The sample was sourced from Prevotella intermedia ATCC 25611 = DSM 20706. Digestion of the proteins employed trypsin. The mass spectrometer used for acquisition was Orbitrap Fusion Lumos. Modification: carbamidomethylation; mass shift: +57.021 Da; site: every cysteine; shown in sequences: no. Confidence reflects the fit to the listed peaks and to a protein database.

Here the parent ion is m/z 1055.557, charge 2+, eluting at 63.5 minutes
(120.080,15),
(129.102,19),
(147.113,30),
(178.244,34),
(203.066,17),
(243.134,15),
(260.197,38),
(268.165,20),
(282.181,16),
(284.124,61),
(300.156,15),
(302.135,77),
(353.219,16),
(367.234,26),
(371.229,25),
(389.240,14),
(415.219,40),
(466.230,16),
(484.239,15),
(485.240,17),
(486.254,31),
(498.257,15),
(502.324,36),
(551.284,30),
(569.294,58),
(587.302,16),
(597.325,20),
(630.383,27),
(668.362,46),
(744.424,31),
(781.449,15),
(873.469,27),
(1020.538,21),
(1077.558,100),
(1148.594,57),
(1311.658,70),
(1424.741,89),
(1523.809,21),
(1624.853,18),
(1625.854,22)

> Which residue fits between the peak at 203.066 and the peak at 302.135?
Taking the difference yields 99.069, in agreement with valine (V), residue mass 99.068.

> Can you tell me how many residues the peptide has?
20 residues.

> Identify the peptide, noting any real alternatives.
DSVLATVLYAGFENGALEIK - confident

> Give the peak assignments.
* 120.080 = imm(F)
* 129.102 = y(1)-H2O
* 147.113 = y(1)
* 203.066 = b(2)
* 243.134 = internal-LE
* 260.197 = y(2)
* 284.124 = b(3)-H2O
* 302.135 = b(3)
* 371.229 = y(3)-H2O
* 389.240 = y(3)
* 415.219 = b(4)
* 486.254 = b(5)
* 502.324 = y(4)
* 569.294 = b(6)-H2O
* 587.302 = b(6)
* 630.383 = y(6)
* 668.362 = b(7)-H2O
* 744.424 = y(7)
* 781.449 = b(8)-H2O
* 873.469 = y(8)
* 1020.538 = y(9)
* 1077.558 = y(10)
* 1148.594 = y(11)
* 1311.658 = y(12)
* 1424.741 = y(13)
* 1523.809 = y(14)
* 1624.853 = y(15)
* 1625.854 = y(15) 13C

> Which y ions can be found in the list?
y1, y2, y3, y4, y6, y7, y8, y9, y10, y11, y12, y13, y14 and y15.

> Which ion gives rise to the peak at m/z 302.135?
What appears at m/z 302.135 is b(3), namely the first 3 residues (DSV), charge 1+.